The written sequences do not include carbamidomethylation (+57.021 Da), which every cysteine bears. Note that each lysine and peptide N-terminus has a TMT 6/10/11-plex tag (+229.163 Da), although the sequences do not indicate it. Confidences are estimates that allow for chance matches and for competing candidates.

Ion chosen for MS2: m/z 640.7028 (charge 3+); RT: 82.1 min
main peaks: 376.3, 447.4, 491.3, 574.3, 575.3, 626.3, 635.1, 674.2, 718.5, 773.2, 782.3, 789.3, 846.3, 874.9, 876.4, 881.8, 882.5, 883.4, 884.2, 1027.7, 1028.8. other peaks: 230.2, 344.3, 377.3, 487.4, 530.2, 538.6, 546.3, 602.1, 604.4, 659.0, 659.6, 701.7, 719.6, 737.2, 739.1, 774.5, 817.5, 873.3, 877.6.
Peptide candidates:
1) NTEYRPIVNIDK	0.99
Modified residues: only the fixed ones
Elemental formula: C80[13C]8H144N20[15N]2O25
Theoretical neutral mass: 1919.0882 Da
Error: -0.9 ppm
Explained intensity: 56%
Bond coverage: 8 of 11
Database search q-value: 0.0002
Protein match: Large ribosomal subunit protein uL15 (PAPYR_1399, A0ABQ8UV06)
Residues: 222-233
Protein's organism: Paratrimastix pyriformis
What each peak is:
344.3 → b1
376.3 → y1
377.3 → y1 isotope
447.4 → b5++
491.3 → y2
546.3 → a3
574.3 → b3
575.3 → b3 isotope
602.1 → b8++
604.4 → y3
635.1 → precursor-H2O+++
659.0 → b9++
674.2 → y9++
718.5 → y4
719.6 → y4 isotope
773.2 → b11++
789.3 → y11++
817.5 → y5
876.4 → b5-NH3
1027.7 → y7

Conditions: Sample origin: Paratrimastix pyriformis. The digestion used trypsin. Fragmentation by CID; spectra measured on Orbitrap Fusion. Fragment m/z values are accurate only to about 0.5.